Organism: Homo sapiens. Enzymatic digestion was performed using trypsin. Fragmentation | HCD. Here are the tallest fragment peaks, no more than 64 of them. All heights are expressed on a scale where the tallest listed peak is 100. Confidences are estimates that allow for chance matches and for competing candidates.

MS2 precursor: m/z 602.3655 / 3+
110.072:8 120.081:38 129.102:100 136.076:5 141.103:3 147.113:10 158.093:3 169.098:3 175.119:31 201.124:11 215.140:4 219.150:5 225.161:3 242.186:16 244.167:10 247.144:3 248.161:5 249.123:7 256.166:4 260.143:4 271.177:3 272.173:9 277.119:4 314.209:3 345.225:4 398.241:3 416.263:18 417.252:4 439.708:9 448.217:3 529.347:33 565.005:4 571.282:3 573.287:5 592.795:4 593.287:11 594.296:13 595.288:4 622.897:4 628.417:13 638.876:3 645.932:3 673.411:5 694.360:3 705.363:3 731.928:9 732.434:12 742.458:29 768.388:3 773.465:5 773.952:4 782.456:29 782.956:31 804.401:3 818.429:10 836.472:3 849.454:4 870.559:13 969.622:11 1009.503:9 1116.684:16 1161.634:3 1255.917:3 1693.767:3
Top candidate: LKTSMKFVKNVIAGIR
Probability: 0.99
Next best: -
Modified residues: none
Chemical formula: C82H145N23O20S
Monoisotopic mass: 1804.0757 Da
Error: -0.6 ppm
Cleavages seen: 12 of 15
Source protein: Collectin-10 (COLEC10, Q9Y6Z7)
Organism: Homo sapiens
Precursor neutral mass: 1804.075 Da
Marked peaks:
- y1, 175.119
- y3, 345.225
- y4, 416.263
- y5, 529.347
- y6, 628.417
- y7, 742.458
- y8, 870.559
- y9, 969.622
- y10, 1116.684
- y11++, 622.897
- y13++, 731.928
- y14++, 782.456
- b2, 242.186
- b7, 836.472
- b11++, 638.876
- y1-NH3, 158.093
- y2-NH3, 271.177
- b2-NH3, 225.161
- internal-FV-CO, 219.150
- internal-FV, 247.144
- internal-MK, 260.143
- internal-NVIA, 398.241
- imm F, 120.081
- y13++ M+1, 732.434
- y14++ M+1, 782.956